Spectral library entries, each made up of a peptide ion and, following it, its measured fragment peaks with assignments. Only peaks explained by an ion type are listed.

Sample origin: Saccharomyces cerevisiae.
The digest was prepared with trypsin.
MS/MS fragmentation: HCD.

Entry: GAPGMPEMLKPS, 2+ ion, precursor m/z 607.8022
101.0713 | 11 a2; 104.0531 | 17 Imm-M; 129.0661 | 6 b2; 203.1033 | 100 y2; 226.1181 | 3 b3;
283.1408 | 12 b4; 286.1228 | 28 internal-PGM; 331.1987 | 23 y3; 358.1442 | 53 internal-MPE; 373.2264 | 6 internal-MLK;
386.1864 | 11 a5; 401.2158 | 16 y7++; 414.1814 | 10 b5; 466.7329 | 3 y8++; 471.2290 | 47 internal-PEML;
512.2183 | 8 internal-PGMPE; 543.7722 | 18 y10++; 575.3228 | 7 y5; 599.3237 | 43 internal-PEMLK; 643.2612 | 12 internal-PGMPEM;
696.3770 | 4 internal-PEMLKP; 704.3644 | 5 y6; 783.4059 | 2 y7-H2O; 801.4208 | 55 y7; 932.4517 | 5 y8;
989.4792 | 10 y9; 1086.5416 | 5 y10
Confidence in the match: secure

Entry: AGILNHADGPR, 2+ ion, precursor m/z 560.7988
101.0716 | 7 a2; 110.0718 | 31 Imm-H; 112.0876 | 7 Imm-R-NH3; 129.0670 | 6 b2; 175.1202 | 18 y1;
228.1368 | 6 internal-LN; 242.1512 | 41 b3; 249.1244 | 43 y5-H2O++; 252.1091 | 7 internal-NH; 326.6639 | 16 y6++;
329.1945 | 100 y3; 375.1709 | 7 y7-NH3++; 383.6852 | 15 y7++; 431.7159 | 16 y8-NH3++; 440.2256 | 19 y8++;
444.2222 | 11 y4; 515.2603 | 41 y5; 525.2775 | 11 y10++; 552.2845 | 14 precursor-NH3++; 578.3459 | 6 a6;
606.3412 | 8 b6; 652.3187 | 54 y6; 749.3413 | 13 y7-NH3; 766.3619 | 73 y7; 792.4116 | 9 b8;
879.4459 | 48 y8
Confidence in the match: secure